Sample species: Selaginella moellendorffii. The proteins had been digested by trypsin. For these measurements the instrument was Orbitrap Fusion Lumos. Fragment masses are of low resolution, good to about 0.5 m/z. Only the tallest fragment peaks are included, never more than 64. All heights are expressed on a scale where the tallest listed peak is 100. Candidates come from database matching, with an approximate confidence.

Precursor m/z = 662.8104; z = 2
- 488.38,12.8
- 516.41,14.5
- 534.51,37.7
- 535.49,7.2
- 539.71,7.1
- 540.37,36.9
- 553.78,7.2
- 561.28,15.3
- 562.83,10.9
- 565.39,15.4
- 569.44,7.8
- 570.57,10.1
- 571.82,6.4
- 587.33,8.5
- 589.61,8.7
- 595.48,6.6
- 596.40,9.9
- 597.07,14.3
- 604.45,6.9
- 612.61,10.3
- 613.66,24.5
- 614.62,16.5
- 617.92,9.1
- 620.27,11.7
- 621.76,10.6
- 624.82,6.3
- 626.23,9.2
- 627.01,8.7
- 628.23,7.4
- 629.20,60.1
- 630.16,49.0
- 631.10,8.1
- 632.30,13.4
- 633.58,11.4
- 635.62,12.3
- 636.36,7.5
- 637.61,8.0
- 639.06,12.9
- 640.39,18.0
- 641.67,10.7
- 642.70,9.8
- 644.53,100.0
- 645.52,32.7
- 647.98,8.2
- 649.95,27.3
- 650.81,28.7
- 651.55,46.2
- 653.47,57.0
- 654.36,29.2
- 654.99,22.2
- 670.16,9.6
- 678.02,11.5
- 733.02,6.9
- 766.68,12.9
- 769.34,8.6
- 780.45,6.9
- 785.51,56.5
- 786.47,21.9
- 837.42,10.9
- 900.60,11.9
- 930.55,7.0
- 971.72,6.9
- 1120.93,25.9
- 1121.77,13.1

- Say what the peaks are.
  y4 488.38 | y7 +PEA 785.51 | y8 +D 900.60 | b7 540.37 | b10 +PEA 837.42 | precursor-H2O^2 653.47 | y7 13C 786.47

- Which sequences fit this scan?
  PAGGAADPEAPESR (prob. 99%)

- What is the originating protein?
  Uncharacterized protein MST6-2 (MST6-2, D8RF11), residues 508 to 521.

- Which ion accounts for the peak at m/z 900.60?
  The ion y8 accounts for m/z 900.60: the last 8 residues (DPEAPESR), charge 1+.

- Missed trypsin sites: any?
  Count: 0.